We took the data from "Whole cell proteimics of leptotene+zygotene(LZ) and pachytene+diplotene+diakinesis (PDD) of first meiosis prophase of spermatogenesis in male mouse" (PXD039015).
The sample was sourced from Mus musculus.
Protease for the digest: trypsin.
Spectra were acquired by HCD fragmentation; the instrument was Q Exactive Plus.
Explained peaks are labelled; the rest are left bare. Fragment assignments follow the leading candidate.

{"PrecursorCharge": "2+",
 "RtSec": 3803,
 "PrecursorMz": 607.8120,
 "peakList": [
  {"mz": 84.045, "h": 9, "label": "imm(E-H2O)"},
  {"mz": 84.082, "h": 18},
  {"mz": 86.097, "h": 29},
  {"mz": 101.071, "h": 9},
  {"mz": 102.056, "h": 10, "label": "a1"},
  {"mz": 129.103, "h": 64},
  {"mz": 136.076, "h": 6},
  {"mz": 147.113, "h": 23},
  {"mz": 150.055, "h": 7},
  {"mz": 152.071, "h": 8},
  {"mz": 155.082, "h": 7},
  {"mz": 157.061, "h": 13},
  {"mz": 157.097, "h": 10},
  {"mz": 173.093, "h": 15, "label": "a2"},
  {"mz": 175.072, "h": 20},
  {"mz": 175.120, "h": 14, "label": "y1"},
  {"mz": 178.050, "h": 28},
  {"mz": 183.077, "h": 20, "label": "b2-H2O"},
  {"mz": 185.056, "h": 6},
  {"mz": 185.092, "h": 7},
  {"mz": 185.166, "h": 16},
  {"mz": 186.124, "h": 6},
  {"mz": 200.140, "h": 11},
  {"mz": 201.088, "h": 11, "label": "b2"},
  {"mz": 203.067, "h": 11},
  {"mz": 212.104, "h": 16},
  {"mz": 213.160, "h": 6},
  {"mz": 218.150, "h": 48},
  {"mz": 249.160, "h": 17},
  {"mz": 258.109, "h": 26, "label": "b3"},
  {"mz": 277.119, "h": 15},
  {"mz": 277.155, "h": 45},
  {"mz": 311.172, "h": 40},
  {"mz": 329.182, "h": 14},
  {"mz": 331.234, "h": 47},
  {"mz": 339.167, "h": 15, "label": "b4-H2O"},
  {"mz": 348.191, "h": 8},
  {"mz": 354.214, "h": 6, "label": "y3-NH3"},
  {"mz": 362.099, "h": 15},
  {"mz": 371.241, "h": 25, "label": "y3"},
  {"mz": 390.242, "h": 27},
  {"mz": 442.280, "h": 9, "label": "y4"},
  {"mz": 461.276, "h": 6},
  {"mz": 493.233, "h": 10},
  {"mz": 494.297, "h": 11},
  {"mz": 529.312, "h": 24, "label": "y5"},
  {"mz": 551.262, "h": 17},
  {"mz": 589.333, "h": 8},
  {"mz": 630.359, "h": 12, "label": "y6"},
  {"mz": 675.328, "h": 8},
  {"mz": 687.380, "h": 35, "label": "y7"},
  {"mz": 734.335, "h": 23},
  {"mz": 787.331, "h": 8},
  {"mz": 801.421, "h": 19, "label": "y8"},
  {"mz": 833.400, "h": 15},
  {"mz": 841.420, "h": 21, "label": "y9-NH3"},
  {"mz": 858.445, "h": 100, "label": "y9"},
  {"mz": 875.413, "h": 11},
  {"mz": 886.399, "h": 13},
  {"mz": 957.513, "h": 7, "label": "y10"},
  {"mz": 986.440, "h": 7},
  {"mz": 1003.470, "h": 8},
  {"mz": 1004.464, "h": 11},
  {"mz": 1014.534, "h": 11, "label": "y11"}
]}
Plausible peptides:
1. EAGVGNGTSAPVR, 99%
PTMs: none | Elemental formula: C49H83N17O19 | Monoisotopic mass: 1213.6051 Da | Error: +3.6 ppm | Bonds covered: 10 of 12 | Protein: m7GpppX diphosphatase (Dcps, Q9DAR7)